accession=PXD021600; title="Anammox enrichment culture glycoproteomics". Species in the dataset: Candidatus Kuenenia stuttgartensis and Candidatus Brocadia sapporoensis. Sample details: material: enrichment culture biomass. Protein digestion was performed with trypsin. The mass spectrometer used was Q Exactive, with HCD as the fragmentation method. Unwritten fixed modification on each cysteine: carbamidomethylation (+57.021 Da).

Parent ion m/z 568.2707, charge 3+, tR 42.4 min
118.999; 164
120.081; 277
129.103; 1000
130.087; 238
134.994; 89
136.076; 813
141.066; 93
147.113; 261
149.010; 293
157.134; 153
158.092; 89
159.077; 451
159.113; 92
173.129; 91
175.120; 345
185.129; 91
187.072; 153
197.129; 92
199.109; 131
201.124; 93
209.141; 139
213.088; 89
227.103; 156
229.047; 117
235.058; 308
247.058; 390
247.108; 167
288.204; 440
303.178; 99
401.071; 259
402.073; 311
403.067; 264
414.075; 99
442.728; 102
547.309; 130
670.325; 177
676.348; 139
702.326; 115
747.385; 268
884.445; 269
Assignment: DAIDEM[+15.9949]KHAEMLAGR
Confidence: high, 99%
Next best: none close
Formula: C69H115N21O25S2 | Bond coverage: 8 of 14 | Source protein: Bacterioferritin (bfr, Q1Q315) | Position in protein: 48-62 | Species: Kuenenia stuttgartiensis | Order taken from the database: D1-A2, D4-K7, M11-L12, A13-G14
Interpreted peaks:
* 175.120 = y1 +R
* 303.178 = y3 +AG
* 547.309 = y5 +ML
* 676.348 = y6 +E
* 747.385 = y7 +A
* 884.445 = y8 +H
* 442.728 = y8++
* 702.326 = y12++
* 187.072 = b2 +DA
* 158.092 = y1-NH3
* 670.325 = y12-CH4SO++
* 159.077 = a2